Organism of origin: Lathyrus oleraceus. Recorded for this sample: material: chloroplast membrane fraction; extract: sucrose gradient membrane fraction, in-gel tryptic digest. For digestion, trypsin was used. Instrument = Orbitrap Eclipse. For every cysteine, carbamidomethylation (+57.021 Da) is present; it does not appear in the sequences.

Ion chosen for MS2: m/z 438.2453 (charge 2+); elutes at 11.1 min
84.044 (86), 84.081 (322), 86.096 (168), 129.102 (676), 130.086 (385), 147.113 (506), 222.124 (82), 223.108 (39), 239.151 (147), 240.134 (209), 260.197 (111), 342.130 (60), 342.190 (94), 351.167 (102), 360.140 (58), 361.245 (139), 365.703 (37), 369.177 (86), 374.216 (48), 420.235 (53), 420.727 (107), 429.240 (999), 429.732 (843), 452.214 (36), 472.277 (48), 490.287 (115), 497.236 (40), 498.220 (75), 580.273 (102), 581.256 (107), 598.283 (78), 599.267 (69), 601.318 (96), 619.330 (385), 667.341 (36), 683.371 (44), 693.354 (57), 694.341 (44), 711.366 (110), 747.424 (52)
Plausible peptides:
- QKEETIK (99%)
Modified residues: none | Molecular formula: C37H66N10O14 | Monoisotopic mass: 874.4760 Da | Precursor error: +0.1 ppm | Cleavages seen: 6 of 6 | From protein: ATP synthase subunit b', chloroplastic (KIW84_020201, A0A9D5B718) | Location: 241-247 | Protein's organism: Pisum sativum | Neutral mass: 874.476 Da
Fragment annotation: 84.044 = imm E-18; 84.081 = imm K-17; 86.096 = imm L/I; 129.102 = y1-18; 130.086 = y1-17; 147.113 = y1; 239.151 = b2-18; 240.134 = b2-17; 260.197 = y2; 342.130 = internal EET-18; 360.140 = internal EET; 361.245 = y3; 365.703 = y6-17^2; 369.177 = b3-17; 374.216 = y6^2; 429.240 = prec-18^2; 429.732 = prec-17^2; 472.277 = y4-18; 490.287 = y4; 497.236 = b4-18; 498.220 = b4-17; 598.283 = b5-18; 599.267 = b5-17; 601.318 = y5-18; 619.330 = y5; 711.366 = b6-18; 747.424 = y6